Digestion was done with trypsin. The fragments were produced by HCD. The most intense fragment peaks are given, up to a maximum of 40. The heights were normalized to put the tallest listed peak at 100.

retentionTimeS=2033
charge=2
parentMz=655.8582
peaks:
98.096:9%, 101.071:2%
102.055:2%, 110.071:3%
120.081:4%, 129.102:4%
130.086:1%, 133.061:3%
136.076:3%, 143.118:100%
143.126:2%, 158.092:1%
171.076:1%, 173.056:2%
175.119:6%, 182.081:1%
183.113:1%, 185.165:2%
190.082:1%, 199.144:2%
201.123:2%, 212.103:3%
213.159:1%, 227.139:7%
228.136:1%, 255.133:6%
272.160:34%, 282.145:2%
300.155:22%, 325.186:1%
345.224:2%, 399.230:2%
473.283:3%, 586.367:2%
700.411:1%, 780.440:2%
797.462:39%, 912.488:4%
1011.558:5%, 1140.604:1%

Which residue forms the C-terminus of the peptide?
R (arginine).

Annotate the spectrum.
{"y1 +R": 175.12, "y3 +AV": 345.22, "y4 +Q": 473.28, "y5 +I": 586.37, "y6 +N": 700.41, "y7 +P": 797.46, "y8 +D": 912.49, "y9 +V": 1011.56, "y10 +E": 1140.60, "b2 +[+57.0215]-LE": 300.16, "y1-NH3": 158.09, "y7-NH3": 780.44, "b2-H2O": 282.15, "a1": 143.12, "a2": 272.16, "internal-PN": 212.10, "internal-NI": 228.14, "internal-PNI": 325.19, "imm(Q)": 101.07, "imm(E)": 102.06}

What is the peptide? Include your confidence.
- [+57.0215]-LEVDPNIQAVR [probable]

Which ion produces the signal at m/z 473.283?
That's y4 at m/z 473.283, in other words the last 4 residues (QAVR), charge 1+.